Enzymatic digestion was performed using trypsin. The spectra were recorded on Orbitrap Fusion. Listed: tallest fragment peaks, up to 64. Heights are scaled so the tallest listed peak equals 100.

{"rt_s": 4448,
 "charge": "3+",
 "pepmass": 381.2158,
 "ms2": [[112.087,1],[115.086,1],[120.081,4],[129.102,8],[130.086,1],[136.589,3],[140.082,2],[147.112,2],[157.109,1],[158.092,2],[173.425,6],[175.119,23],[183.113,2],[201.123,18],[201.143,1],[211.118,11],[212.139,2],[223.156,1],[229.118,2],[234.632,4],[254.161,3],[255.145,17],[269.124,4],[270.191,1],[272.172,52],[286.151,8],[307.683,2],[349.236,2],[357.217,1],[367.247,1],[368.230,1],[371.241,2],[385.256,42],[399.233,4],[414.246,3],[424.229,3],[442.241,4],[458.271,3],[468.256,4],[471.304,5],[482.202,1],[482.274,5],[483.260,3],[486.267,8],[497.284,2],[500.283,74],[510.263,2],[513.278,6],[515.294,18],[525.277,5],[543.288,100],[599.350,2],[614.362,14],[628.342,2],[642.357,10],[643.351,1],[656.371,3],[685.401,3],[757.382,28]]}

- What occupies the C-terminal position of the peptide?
  R, arginine.

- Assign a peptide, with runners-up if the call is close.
  SLIDGRDIPR (95%)

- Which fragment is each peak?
  * 112.09 = imm(R-NH3)
* 136.59 = y2++
* 157.11 = y1-H2O
* 158.09 = y1-NH3
* 175.12 = y1
* 183.11 = b2-H2O
* 201.12 = b2
* 229.12 = internal-ID
* 254.16 = y2-H2O
* 255.15 = y2-NH3
* 272.17 = y2
* 367.25 = y3-H2O
* 368.23 = y3-NH3
* 385.26 = y3
* 442.24 = internal-IDGR
* 482.27 = y4-H2O
* 483.26 = y4-NH3
* 500.28 = y4
* 614.36 = a6
* 642.36 = b6
* 757.38 = b7

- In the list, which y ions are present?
  y1, y2, y3 and y4.